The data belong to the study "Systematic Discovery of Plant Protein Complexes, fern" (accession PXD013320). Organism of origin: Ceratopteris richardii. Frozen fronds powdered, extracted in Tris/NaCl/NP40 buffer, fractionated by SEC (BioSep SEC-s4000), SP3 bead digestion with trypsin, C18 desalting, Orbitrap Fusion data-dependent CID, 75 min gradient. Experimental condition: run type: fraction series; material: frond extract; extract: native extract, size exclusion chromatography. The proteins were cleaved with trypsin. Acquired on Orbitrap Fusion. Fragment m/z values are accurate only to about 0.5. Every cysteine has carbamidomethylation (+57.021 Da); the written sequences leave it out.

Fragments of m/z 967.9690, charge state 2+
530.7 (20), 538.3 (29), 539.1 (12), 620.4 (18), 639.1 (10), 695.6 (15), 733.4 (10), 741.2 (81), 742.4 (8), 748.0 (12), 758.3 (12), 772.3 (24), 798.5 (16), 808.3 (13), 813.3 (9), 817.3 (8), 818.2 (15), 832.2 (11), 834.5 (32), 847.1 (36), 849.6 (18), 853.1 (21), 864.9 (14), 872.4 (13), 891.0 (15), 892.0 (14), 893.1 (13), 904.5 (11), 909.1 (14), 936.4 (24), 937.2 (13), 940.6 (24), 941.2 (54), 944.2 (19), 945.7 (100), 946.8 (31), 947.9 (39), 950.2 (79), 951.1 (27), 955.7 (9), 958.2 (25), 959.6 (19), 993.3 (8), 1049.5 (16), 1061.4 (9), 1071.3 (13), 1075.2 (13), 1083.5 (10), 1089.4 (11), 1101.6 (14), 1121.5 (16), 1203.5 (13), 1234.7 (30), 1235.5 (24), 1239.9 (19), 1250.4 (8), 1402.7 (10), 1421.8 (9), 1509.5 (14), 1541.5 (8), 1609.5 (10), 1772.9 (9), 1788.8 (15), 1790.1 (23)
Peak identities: 620.4 is y6, 733.4 is y7, 798.5 is b8-17, 834.5 is y8, 1049.5 is y10, 1083.5 is b11-18, 1101.6 is b11, 1234.7 is y12, 1235.5 is y12 13C, 1402.7 is b14, 1772.9 is y17-18, 1788.8 is b18
Peptide call: GSLEQSVNASQTISEADAK
Match probability: 0.90
Formula: C78H131N23O34 | Calculated monoisotopic mass: 1933.9229 Da | Mass error: +0.3 ppm | Intensity explained: 16% | Backbone bonds with an ion: 7 of 18 | Source protein: Protein disulfide-isomerase (KP509_04G023900, A0A8T2UR69) | Residues: 484-502 | Order not shown by the fragments: G1-V7, N8-A9, S10-Q11, E15-A18